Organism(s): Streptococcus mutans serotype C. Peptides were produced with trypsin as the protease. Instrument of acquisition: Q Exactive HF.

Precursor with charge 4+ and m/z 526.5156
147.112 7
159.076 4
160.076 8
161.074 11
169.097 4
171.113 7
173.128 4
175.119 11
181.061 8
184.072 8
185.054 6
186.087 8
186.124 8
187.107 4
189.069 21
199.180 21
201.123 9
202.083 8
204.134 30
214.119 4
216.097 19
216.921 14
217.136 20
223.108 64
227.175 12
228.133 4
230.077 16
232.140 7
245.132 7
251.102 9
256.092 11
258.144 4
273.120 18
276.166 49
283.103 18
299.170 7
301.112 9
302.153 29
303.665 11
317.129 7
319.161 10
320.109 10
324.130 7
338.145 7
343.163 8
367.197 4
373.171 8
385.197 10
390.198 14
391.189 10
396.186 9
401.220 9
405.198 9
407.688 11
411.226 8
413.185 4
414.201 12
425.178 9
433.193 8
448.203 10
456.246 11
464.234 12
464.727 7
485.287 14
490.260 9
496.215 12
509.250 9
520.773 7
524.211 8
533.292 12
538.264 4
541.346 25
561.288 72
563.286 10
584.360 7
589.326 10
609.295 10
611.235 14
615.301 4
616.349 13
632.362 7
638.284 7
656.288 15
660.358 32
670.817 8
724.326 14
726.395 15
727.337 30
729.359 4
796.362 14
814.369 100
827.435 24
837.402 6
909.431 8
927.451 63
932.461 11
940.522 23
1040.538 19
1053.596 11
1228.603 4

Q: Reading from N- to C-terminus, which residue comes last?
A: Lysine, K.

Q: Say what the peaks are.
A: 147.11 [y1] | 204.13 [y2] | 319.16 [y3] | 390.20 [y4] | 727.34 [y7] | 814.37 [y8] | 407.69 [y8++] | 927.45 [y9] | 464.23 [y9++] | 1040.54 [y10] | 520.77 [y10++] | 1228.60 [y12] | 615.30 [y18+++] | 448.20 [b4] | 561.29 [b5] | 660.36 [b6] | 932.46 [b9] | 186.12 [y2-H2O] | 187.11 [y2-NH3] | 509.25 [y5-H2O] | 638.28 [y6-H2O] | 796.36 [y8-H2O] | 909.43 [y9-H2O] | 373.17 [b3-H2O] | 533.29 [a5] | 632.36 [a6] | 273.12 [int SQG] | 302.15 [int MGL] | 317.13 [int QGM] | 320.11 [int MMG] | 324.13 [int HAD] | 338.15 [int AEH] | 401.22 [int MGLV] | 425.18 [int SAEH] | 433.19 [int MMGL]

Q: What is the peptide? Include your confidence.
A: KMMGLVSQGMILSAEHADGK - 0.99

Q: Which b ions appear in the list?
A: b4, b5, b6 and b9.

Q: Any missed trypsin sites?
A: 1 found, after K1.

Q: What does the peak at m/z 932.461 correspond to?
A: The ion at m/z 932.461 is b9, corresponding to the first 9 residues (KMMGLVSQG), charge 1+.